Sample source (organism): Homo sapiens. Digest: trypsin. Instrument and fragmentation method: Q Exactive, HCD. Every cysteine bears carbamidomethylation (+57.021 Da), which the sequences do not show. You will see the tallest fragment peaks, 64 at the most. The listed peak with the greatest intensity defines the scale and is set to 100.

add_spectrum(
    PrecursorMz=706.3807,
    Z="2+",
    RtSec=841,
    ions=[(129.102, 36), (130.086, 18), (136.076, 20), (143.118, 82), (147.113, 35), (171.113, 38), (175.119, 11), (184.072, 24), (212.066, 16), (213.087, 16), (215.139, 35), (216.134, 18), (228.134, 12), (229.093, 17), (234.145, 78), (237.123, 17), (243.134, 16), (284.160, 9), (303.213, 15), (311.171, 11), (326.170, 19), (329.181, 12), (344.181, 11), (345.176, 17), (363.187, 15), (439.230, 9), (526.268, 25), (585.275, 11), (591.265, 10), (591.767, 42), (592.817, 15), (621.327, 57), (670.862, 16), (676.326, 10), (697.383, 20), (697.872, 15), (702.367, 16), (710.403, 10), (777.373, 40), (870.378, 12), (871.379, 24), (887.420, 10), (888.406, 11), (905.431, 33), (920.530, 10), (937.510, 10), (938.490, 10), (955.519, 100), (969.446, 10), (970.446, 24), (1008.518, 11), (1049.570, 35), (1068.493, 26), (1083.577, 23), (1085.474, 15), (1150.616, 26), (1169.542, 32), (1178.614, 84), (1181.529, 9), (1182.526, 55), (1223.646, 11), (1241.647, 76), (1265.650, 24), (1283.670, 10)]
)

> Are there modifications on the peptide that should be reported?
No reportable modification.

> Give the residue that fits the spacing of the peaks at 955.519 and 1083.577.
The observed gap, 128.058, agrees with the residue mass of glutamine (Q), 128.059.

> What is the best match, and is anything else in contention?
AVGTQPRPLEESK
Estimated confidence: firm, 99%
Other candidates: none

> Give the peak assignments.
955.519: y8
1178.614: b11
143.118: a2
234.145: y2
1241.647: y11
621.327: y11^2+
171.113: b2
129.102: y1-18
1049.570: b10
147.113: y1
215.139: internal LE-28
1150.616: a11
1265.650: b12
1083.577: y9
216.134: y2-18
130.086: y1-17
345.176: y3-18
702.367: y6
243.134: internal LE
670.862: y12^2+
363.187: y3
697.872: prec-17^2+
592.817: y10^2+
228.134: b3
329.181: b4
1223.646: y11-18
311.171: b4-18
938.490: y8-17
937.510: y8-18
920.530: b9
439.230: b5-18